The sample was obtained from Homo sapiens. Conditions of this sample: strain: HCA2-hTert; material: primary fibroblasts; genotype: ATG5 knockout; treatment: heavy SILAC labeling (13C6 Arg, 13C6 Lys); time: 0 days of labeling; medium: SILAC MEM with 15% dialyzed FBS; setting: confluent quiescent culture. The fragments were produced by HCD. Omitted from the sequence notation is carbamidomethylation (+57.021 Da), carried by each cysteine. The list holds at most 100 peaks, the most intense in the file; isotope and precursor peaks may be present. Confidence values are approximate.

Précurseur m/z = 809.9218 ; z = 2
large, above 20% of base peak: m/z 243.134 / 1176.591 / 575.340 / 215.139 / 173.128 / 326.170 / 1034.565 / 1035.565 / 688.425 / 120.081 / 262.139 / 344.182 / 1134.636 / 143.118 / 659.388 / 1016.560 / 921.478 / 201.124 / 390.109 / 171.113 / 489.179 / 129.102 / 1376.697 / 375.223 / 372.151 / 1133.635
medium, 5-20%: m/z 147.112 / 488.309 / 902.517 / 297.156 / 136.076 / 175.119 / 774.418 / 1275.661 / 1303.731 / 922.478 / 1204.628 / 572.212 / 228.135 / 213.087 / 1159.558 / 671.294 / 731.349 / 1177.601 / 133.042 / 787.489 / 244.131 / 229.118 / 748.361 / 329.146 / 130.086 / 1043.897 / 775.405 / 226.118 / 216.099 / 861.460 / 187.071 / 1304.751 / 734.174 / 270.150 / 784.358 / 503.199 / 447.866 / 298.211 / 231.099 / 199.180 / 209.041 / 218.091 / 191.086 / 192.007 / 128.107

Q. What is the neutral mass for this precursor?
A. 1617.829 Da [(m/z − 1.00728) × 2].

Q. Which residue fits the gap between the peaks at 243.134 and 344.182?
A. The two peaks differ by 101.048; this matches threonine (T), residue mass 101.048.

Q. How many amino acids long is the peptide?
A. 14 residues.

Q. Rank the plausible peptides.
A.
1) LETVCNDVLSLLDK [99%]

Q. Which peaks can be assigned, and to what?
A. 129.10 -> y1-H2O, 130.09 -> y1-NH3, 133.04 -> imm. C(cam), 147.11 -> y1, 173.13 -> int. TV-CO, 201.12 -> int. TV, 213.09 -> int. ET-H2O, 215.14 -> a2, 229.12 -> int. LD, 231.10 -> int. ET, 243.13 -> b2, 244.13 -> y2-H2O, 262.14 -> y2, 326.17 -> b3-H2O, 329.15 -> int. NDV, 344.18 -> b3, 375.22 -> y3, 390.11 -> int. CND, 488.31 -> y4, 489.18 -> int. VCND, 575.34 -> y5, 688.43 -> y6, 787.49 -> y7, 902.52 -> y8, 1016.56 -> y9, 1159.56 -> y10-NH3, 1176.59 -> y10, 1177.60 -> y10 iso1, 1275.66 -> y11, 1376.70 -> y12

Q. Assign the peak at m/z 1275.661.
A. The peak at m/z 1275.661 belongs to y11, i.e. the last 11 residues (VCNDVLSLLDK), charge 1+.

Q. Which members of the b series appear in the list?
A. b2 and b3.